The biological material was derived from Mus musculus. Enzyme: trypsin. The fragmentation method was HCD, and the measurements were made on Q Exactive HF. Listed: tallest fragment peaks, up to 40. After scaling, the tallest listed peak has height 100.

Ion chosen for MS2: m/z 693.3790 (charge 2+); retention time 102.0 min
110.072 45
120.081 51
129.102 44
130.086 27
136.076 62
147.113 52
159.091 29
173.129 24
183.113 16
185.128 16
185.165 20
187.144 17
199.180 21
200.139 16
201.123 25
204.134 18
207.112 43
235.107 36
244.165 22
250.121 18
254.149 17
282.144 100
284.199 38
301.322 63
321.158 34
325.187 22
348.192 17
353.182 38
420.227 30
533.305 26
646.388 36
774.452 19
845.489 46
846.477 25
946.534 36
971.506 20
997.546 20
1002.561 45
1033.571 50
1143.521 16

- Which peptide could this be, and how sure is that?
  [-17.0265]-QVAASTAQLLVACK
Estimated probability: 99%

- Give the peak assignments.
  282.144 [b3]; 147.113 [y1]; 1033.571 [y10]; 845.489 [y8]; 129.102 [y1-H2O]; 353.182 [b4]; 284.199 [internal LVA]; 946.534 [y9]; 646.388 [y6]; 321.158 [y3]; 420.227 [y4]; 130.086 [y1-NH3]; 533.305 [y5]; 325.187 [a4]; 774.452 [y7]; 250.121 [y2]; 254.149 [a3]; 183.113 [a2]

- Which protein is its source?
  Talin-1 (Tln1, P26039), residues 2430 to 2443; the same sequence is also encoded elsewhere (other genes: 1).

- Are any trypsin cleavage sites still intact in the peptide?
  Zero missed sites.